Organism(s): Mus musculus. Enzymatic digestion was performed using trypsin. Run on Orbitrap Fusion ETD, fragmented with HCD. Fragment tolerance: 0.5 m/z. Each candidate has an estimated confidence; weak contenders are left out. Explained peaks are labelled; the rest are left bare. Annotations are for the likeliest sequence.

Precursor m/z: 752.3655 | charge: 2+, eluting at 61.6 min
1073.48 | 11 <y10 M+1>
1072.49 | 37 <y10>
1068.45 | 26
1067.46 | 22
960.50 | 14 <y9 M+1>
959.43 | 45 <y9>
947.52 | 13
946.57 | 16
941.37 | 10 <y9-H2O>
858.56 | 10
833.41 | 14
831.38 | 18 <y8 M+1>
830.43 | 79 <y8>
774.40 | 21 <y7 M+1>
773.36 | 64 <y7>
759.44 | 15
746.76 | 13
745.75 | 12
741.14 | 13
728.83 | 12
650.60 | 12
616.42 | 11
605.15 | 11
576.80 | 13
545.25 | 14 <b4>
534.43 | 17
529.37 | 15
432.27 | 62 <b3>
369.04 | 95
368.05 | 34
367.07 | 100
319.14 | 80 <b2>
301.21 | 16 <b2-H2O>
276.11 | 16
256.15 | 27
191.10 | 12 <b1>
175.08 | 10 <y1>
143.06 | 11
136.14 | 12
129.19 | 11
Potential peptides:
1. (+43.01)-FQILEGPPESMGR (prob. 0.90)
Modified residues: carbamylation on the N-terminus
Formula: C65H102N18O21S
Calculated mass: 1502.7188 Da
Precursor error: -1.5 ppm
Explained intensity: 47%
Protein match: Rab GDP dissociation inhibitor alpha (Gdi1, P50396)
Organism: Mus musculus
Precursor neutral mass: 1502.716 Da